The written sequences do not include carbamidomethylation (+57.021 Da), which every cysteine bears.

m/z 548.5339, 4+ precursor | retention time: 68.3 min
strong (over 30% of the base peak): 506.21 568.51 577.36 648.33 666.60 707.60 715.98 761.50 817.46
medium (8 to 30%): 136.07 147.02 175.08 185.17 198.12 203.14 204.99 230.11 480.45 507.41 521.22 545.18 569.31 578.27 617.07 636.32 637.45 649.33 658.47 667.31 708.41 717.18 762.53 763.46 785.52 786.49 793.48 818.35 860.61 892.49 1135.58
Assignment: HAVDGRQEEIPVVIAASEDR
Assignment confidence: 99%
Monoisotopic mass: 2190.1029 Da; Precursor error: +1.6 ppm; Share of listed intensity explained: 58%; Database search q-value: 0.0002; Precursor neutral mass: 2190.106 Da; Order not shown by the fragments: H1-R6, Q7-I10, S17-D19
Peak labels: {"b10++": 568.51, "b12++": 666.60, "b13++": 715.98, "y6+": 648.33, "y5+": 577.36, "y7+": 761.50, "y4+": 506.21, "b11++": 617.07, "y6+ M+1": 649.33, "y5+ M+1": 578.27, "b6+": 636.32, "b10+": 1135.58, "y7+ M+1": 762.53, "y8+": 860.61, "y1+": 175.08, "y9++": 480.45}

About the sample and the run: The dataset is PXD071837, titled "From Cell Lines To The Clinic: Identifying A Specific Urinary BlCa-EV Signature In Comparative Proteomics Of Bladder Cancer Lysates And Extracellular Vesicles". The sample comes from Homo sapiens. Digestion: trypsin. Spectra from Orbitrap Eclipse, fragmentation method HCD. Fragment tolerance: 0.5 m/z.